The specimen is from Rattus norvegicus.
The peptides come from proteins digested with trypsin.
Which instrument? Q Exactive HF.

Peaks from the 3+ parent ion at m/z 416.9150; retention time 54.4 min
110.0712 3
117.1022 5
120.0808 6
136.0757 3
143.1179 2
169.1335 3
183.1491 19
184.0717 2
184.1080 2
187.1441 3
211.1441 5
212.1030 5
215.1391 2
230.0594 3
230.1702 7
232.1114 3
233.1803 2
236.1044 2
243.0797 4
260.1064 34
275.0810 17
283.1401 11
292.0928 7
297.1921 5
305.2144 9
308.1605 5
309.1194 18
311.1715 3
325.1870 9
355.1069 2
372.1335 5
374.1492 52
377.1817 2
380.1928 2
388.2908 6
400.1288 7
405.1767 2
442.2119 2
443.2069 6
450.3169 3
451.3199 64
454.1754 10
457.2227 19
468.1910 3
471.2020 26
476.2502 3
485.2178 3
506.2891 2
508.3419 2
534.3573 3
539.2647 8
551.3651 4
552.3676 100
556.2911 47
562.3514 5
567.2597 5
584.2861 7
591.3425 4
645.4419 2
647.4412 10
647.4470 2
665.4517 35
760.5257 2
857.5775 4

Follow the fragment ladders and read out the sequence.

A precursor at m/z 416.9150 with charge 3+ means a neutral mass of 1247.723 Da.

y ions, from the C-terminus, starting at water plus a proton (19.018):
y1 451.3199: +432.3021 = K(+304.21)
y2 552.3676: +101.0477 = T
y3 665.4517: +113.0841 = L/I
From the final y ion to the full peptide (MH+): 583.28 = a stretch of undetermined residues

b-ion ladder, read starting at the N-terminus, from a single proton (1.007):
b2 260.1064: +259.0991 = a gap that fits C(+57.02) + V, or M + Q (order open)
b3 374.1492: +114.0428 = N
b4 471.2020: +97.0528 = P
b5 584.2861: +113.0841 = L/I
Gap from the last b ion to MH+ - H2O: 646.43 = a stretch of undetermined residues

These steps get as far as {259.0991}NPLLTK(+304.21), leaving the gaps open. Read L as L or I.

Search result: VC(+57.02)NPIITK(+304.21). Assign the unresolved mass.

259.0991 Da is VC(+57.02), whose residues add up to 259.099.
The whole peptide comes to 1247.723 Da, against 1247.723 measured.

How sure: 99%
Assigned peaks: 183.1491 int(PI-CO) | 184.1080 int(NP-CO) | 187.1441 int(IT-CO) | 211.1441 int(PI) | 212.1030 int(NP) | 215.1391 int(IT) | 232.1114 a2 | 260.1064 b2 | 275.0810 int(C(+57.02)N) | 305.2144 whole tag | 325.1870 int(NPI) | 372.1335 int(C(+57.02)NP) | 374.1492 b3 | 443.2069 a4 | 451.3199 y1 | 454.1754 b4-NH3 | 471.2020 b4 | 485.2178 int(C(+57.02)NPI) | 534.3573 y2-H2O | 552.3676 y2 | 556.2911 a5 | 567.2597 b5-NH3 | 584.2861 b5 | 647.4412 y3-H2O | 665.4517 y3 | 760.5257 y4-H2O | 857.5775 y5-H2O